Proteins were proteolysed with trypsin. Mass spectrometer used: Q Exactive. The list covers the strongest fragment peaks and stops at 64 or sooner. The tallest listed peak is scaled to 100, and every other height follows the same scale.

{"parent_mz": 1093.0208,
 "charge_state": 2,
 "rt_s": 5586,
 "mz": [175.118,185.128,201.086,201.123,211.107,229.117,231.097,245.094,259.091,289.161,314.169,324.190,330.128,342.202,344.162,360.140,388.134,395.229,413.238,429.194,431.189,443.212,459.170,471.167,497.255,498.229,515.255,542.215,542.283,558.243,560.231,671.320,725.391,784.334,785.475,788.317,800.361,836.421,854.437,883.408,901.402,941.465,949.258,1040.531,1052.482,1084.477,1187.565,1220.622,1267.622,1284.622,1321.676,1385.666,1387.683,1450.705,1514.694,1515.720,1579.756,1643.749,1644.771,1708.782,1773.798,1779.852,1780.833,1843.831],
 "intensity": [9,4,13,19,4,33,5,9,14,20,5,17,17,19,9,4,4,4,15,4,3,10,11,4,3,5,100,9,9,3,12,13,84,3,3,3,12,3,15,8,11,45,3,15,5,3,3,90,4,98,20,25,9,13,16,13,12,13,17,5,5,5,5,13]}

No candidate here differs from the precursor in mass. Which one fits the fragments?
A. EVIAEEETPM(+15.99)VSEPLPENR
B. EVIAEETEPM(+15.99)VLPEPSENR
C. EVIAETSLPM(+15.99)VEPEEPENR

Which one? A, EVIAEEETPM(+15.99)VSEPLPENR.

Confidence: secure
Fragment matches:
y1	175.12
internal IA	185.13
internal AE	201.09
a2	201.12
b2-H2O	211.11
b2	229.12
internal ET	231.10
internal PM(+15.99)	245.09
internal EE	259.09
y2	289.16
internal IAE	314.17
b3-H2O	324.19
internal AEE	330.13
b3	342.20
internal PM(+15.99)V	344.16
internal EET	360.14
internal EEE	388.13
b4-H2O	395.23
b4	413.24
internal IAEE	443.21
internal AEEE	459.17
y4-NH3	498.23
y4	515.26
b5	542.28
b6	671.32
y6	725.39
b7	800.36
y7-H2O	836.42
y7	854.44
b8-H2O	883.41
b8	901.40
y8	941.47
y9	1040.53
y10	1187.57
y11-CH4SO	1220.62
y11	1284.62
y12-CH4SO	1321.68
y12	1385.67
y13-CH4SO	1450.71
y13	1514.69
y14-CH4SO	1579.76
y14	1643.75
y16	1843.83